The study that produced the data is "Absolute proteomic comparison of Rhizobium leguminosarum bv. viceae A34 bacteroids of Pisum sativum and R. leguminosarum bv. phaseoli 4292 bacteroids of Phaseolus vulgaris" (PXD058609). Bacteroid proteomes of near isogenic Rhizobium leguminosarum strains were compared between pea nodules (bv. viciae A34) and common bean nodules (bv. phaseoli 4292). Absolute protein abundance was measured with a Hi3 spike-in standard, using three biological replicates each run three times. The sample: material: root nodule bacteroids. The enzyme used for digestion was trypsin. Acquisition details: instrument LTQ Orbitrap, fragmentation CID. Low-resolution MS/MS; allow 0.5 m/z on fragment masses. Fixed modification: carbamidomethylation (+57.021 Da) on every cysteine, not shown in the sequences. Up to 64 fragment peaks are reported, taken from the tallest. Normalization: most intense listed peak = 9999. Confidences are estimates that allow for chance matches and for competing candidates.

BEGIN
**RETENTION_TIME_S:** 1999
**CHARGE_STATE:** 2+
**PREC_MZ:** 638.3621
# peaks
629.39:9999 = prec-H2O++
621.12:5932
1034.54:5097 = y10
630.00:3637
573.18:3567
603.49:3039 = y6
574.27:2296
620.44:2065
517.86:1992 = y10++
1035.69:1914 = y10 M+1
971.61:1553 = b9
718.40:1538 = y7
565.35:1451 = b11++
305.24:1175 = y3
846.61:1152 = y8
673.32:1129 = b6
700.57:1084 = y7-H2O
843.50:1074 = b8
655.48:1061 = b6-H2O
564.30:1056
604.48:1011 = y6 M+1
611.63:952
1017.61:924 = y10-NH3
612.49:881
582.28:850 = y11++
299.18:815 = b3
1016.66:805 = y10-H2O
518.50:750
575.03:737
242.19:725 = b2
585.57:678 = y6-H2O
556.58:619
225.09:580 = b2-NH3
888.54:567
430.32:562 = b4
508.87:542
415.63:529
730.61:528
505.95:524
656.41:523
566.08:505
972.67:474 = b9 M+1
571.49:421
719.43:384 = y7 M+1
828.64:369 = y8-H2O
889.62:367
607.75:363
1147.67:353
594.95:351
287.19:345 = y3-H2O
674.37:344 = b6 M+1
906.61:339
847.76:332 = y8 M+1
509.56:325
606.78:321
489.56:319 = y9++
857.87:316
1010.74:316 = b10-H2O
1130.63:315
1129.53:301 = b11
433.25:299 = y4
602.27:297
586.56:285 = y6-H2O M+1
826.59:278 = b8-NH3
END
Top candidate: IQGMKDGLKGTK (confident, 99%)
Modified residues: none | Chemical formula: C54H98N16O17S | Mass error: +6.3 ppm | Bond coverage: 9 of 11 | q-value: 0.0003